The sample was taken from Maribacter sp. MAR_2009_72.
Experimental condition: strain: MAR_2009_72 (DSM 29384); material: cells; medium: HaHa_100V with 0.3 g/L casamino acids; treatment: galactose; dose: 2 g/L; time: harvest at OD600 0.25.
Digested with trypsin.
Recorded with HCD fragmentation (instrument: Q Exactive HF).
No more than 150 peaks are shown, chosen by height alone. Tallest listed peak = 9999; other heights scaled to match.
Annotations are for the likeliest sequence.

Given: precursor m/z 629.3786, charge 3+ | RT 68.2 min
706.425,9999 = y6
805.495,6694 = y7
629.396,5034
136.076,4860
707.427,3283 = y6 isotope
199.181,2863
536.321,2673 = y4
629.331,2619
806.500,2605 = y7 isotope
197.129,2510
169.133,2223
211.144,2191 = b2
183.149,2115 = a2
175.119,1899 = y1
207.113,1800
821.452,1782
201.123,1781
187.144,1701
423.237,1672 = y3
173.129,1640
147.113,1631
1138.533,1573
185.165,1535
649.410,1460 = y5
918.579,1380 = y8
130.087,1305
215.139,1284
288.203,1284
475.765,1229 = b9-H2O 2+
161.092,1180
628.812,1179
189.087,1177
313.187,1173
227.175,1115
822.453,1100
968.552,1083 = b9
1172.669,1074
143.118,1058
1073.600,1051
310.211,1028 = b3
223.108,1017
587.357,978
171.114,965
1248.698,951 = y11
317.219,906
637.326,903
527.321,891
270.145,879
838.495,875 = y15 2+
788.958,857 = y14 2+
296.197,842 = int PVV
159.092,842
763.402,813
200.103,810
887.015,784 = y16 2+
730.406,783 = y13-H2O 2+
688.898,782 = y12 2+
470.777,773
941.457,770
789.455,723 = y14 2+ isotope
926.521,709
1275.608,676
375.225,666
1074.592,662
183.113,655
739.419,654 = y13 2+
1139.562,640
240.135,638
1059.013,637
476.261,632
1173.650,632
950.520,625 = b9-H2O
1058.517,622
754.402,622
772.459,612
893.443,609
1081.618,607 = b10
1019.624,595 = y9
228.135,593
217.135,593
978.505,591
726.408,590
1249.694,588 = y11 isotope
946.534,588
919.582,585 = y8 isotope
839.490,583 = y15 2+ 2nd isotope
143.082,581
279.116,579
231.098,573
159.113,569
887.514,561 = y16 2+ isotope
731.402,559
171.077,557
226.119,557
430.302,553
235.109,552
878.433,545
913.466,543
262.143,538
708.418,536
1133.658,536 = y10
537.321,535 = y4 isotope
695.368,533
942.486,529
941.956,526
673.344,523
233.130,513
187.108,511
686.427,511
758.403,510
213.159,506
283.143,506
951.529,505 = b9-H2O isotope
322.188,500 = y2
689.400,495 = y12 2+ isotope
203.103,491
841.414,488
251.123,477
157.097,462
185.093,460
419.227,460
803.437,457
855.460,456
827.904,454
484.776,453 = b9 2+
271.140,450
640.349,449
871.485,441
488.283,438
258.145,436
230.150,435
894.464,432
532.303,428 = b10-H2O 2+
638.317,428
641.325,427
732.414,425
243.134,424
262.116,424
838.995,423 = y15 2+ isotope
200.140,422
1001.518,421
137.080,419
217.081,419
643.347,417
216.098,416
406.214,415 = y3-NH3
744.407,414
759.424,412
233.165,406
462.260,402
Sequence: LPVVTKDNTLVGLITFR 0.90
Formula: C87H148N22O24 | Theoretical neutral mass: 1885.1037 Da | Share of listed intensity explained: 36% | Backbone bonds with an ion: 16 of 16 | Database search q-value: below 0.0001 | Precursor neutral mass: 1885.114 Da | Order not shown by the fragments: none